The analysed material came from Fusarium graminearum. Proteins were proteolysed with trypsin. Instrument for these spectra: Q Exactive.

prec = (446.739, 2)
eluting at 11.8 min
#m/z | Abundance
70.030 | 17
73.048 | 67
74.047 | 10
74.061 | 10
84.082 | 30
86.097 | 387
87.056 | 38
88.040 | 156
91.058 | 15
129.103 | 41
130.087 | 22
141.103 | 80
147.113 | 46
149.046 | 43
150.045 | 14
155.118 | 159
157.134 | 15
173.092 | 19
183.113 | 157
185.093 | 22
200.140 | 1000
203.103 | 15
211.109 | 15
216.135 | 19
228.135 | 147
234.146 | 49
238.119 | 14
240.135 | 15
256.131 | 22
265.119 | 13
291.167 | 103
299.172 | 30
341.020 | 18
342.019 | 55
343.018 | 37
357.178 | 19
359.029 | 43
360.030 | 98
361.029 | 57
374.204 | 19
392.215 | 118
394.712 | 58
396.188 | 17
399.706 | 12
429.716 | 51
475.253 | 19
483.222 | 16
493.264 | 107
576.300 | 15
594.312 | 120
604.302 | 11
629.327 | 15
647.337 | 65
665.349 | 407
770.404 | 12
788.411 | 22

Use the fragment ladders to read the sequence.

Precursor record: m/z 446.739 | charge 2+ | neutral mass 891.463 Da.

y ions: C-terminus first, starting mass water plus a proton (19.018):
y1 147.113: +128.095 = K
y2 234.146: +87.033 = S
y3 291.167: +57.021 = G
y4 392.215: +101.048 = T
y5 493.264: +101.049 = T
y6 594.312: +101.048 = T
y7 665.349: +71.037 = A
From the end of the y ladder to the whole peptide (MH+): 227.12 = possibly A + R, or L/I + N, or Q + V (order not shown)

Here is the b series, read from the N-terminus and starting from a proton (1.007):
b2 228.135: +227.128 = possibly A + R, or L/I + N, or Q + V (order not shown)
b3 299.172: +71.037 = A

Sequence with mass gaps: <227.128>ATTTGSK.

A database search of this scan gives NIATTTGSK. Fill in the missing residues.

NI weighs 227.127, for the gap of 227.128.
The peptide's calculated mass is 891.466 Da.

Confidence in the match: 0.99
Annotation:
74.061,immonium T
84.082,immonium K-NH3
86.097,immonium L/I
87.056,a1
129.103,y1-H2O
130.087,y1-NH3
147.113,y1
173.092,int. AT
185.093,int. TT-H2O
200.140,a2
203.103,int. TT
211.109,b2-NH3
216.135,y2-H2O
228.135,b2
234.146,y2
291.167,y3
299.172,b3
374.204,y4-H2O
392.215,y4
475.253,y5-H2O
493.264,y5
576.300,y6-H2O
594.312,y6
647.337,y7-H2O
665.349,y7